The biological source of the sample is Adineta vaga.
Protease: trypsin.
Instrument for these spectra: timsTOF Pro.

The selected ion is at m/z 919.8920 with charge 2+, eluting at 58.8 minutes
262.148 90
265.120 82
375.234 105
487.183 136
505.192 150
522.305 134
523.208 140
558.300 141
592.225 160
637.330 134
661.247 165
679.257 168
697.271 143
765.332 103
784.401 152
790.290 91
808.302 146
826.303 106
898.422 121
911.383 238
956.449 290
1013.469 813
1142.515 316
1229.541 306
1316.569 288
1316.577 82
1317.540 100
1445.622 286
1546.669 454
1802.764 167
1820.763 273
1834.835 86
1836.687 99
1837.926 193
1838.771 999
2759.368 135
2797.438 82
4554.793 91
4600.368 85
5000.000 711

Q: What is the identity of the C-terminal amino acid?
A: Arginine, R.

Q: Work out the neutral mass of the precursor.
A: (m/z − 1.00728) × 2 = 1837.769 Da.

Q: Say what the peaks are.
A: 1838.771 is precursor | 1013.469 is y9 | 1546.669 is y14 | 1142.515 is y10 | 1229.541 is y11 | 956.449 is y8 | 1445.622 is y13 | 911.383 is precursor-NH3++ | 679.257 is b6-H2O | 592.225 is b5-H2O | 784.401 is y6 | 505.192 is b4-H2O | 808.302 is b7-H2O | 697.271 is b6 | 523.208 is b4 | 637.330 is y5 | 522.305 is y4 | 826.303 is b7 | 375.234 is y3 | 765.332 is y14-NH3++ | 262.148 is y2 | 1316.577 is y12 | 265.120 is a2

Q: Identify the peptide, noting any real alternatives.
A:
1) EYTESSEGGDFDFLSR	confident

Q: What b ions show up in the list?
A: b4, b6 and b7.

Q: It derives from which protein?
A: Epimerase family protein SDR39U1 (EDS130_LOCUS18420, A0A814QTR6, Adineta ricciae), residues 126 to 141.